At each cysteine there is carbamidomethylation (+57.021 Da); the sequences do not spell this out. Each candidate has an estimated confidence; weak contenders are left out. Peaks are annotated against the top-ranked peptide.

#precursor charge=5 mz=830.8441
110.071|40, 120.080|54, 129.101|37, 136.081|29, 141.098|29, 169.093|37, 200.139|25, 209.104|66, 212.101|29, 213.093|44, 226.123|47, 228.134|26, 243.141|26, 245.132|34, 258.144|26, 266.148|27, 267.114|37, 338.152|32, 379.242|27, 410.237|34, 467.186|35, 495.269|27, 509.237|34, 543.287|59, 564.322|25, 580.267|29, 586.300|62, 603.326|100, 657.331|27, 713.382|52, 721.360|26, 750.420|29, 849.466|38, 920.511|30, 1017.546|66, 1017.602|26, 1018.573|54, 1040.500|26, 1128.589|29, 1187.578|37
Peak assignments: 603.326 = y(5)+ | 849.466 = y(7)+ | 920.511 = y(8)+ | 1017.546 = y(9)+ | 209.104 = b(2)+ | 338.152 = b(3)+ | 467.186 = b(4)+ | 580.267 = b(5)+ | 1187.578 = b(10)+ | 586.300 = y(5)-NH3+ | 1128.589 = y(10)-NH3+ | 200.139 = internal LN-CO | 228.134 = internal LN | 509.237 = internal HEEL | 110.071 = Imm-H | 120.080 = Imm-F
Peptide: AHEELNVKHEPLQLVQPQFEM[Oxidation]PLPALQPAVFPPSFR
Confidence: high, 90%
PTMs: oxidation on M21 | Formula: C192H293N49O52S | Organism: Mus musculus | Stretches of unproven order: A1-H2, N6-E10, P11-Q27, V30-F31, P32-R36

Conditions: Sample source (organism): Mus musculus. Recorded for this sample: material: testis; genotype: PRSS37-EGFP knock-in heterozygous; extract: anti-GFP immunoprecipitation. The peptides come from proteins digested with trypsin. Instrument for these spectra: TripleTOF 5600.